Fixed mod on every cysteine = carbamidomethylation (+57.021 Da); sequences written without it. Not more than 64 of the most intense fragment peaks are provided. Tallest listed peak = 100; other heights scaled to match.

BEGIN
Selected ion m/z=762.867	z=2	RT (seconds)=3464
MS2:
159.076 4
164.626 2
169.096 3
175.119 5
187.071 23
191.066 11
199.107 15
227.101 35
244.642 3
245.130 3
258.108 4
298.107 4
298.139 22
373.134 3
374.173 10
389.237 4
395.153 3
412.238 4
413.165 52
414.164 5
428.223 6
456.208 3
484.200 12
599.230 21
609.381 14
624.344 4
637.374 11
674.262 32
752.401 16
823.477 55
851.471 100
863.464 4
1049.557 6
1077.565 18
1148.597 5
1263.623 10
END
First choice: VDGRPVAGVPEADADG
Confidence: almost certain, 99%
Mods: none
Formula: C63H101N19O25
Theoretical neutral mass: 1523.7216 Da
Cleavages seen: 8 of 15
Protein: Peptidase, T4 family (SPO3135, Q5LNR8)
Position in protein: 203-218
Observed mass: 1523.719 Da
Residues the ladder does not order: V1-R4, P5-V6, A7-G8, P10-E11, D15-G16
Interpreted peaks: b9 = 851.471 | a9 = 823.477 | int(PEAD) = 413.165 | y7 = 674.262 | int(PEA) = 298.139 | int(PEADAD) = 599.230 | b11 = 1077.565 | b8 = 752.401 | int(PEADA) = 484.200 | y2 = 191.066 | b13 = 1263.623 | b4 = 428.223 | b12 = 1148.597 | int(ADA) = 258.108 | b6 = 624.344 | int(ADAD) = 373.134

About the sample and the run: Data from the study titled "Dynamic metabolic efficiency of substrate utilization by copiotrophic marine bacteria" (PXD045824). The study's record names Alteromonas macleodii and Ruegeria pomeroyi DSS-3. Sample details: strain: DSS-3; material: cells; medium: acetate. The peptides result from digestion with trypsin. Spectrometer: Orbitrap Fusion.